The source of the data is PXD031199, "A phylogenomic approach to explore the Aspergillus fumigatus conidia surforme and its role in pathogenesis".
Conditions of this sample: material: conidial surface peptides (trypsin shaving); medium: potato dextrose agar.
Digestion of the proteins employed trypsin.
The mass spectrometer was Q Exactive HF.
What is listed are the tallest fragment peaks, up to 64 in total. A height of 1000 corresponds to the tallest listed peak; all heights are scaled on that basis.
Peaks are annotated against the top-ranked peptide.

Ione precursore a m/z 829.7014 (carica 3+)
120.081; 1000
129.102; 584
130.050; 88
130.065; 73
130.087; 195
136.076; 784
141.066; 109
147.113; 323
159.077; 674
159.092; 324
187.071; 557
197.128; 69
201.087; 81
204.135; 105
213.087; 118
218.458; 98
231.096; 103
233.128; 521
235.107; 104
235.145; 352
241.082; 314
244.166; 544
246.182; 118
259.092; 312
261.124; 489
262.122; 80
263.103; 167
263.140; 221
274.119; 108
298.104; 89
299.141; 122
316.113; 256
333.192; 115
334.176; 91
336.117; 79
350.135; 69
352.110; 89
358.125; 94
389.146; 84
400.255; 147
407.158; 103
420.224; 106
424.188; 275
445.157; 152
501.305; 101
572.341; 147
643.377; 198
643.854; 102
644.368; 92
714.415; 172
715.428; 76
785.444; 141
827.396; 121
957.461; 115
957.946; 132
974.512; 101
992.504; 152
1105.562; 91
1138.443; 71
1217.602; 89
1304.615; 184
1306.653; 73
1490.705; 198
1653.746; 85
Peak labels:
  129.102 y1-H2O
  130.087 y1-NH3
  136.076 immonium Y
  147.113 y1
  159.077 a2
  159.092 immonium W
  187.071 b2
  298.104 b3-H2O
  316.113 b3
  333.192 y2
  420.224 y3
  424.188 internal-PYY
  445.157 b4
  827.396 y14(2+)
  957.461 y16(2+)
  974.512 y9
  1217.602 y11
  1490.705 y13
Assignment: DAEEEPYYWSNEGRGGLNSWK (confidence 99%)
Formula: C110H151N29O38 | Error: +2.0 ppm | Intensity explained: 39% | Cleavages seen: 11 of 20 | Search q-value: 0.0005 | Measured neutral mass: 2486.082 Da